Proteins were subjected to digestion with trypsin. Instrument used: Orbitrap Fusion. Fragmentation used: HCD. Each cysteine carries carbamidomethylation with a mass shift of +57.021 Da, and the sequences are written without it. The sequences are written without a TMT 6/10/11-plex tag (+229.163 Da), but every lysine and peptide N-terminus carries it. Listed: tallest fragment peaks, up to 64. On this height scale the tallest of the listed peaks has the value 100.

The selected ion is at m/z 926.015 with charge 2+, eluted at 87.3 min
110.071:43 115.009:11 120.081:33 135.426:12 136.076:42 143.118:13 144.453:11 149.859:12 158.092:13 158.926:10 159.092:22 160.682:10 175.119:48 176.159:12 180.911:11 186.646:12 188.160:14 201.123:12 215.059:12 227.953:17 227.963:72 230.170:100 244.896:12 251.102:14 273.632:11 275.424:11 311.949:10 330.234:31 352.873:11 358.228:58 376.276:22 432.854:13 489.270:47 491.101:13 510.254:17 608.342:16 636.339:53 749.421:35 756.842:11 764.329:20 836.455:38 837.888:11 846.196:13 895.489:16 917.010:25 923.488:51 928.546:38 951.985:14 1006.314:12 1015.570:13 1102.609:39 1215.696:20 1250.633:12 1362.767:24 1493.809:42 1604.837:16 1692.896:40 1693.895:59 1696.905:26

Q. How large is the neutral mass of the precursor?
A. That works out to 1850.015 Da: (m/z − 1.00728) × 2.

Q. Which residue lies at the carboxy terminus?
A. R (arginine).

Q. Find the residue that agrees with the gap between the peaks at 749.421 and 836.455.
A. Here the gap is 87.034, a match for serine (S) with its residue mass of 87.032.

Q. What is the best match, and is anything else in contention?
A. QMFLSSPETLSLLR - confident

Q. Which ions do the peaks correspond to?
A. {"y1": 175.12, "y8": 928.55, "y9": 1015.57, "y10": 1102.61, "y11": 1215.70, "y12": 1362.77, "y13": 1493.81, "b1": 358.23, "b2": 489.27, "b3": 636.34, "b4": 749.42, "b5": 836.46, "b6": 923.49, "b9": 1250.63, "y1-17": 158.09, "a1": 330.23, "a6": 895.49, "precursor-18^2+": 917.01, "internal-LS": 201.12, "imm F": 120.08, "tag ion": 230.17}

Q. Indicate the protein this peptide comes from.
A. AT13091p (rngo, Q9VXF9), residues 145 to 158.

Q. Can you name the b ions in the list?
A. b1, b2, b3, b4, b5, b6 and b9.

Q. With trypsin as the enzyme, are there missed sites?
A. Zero.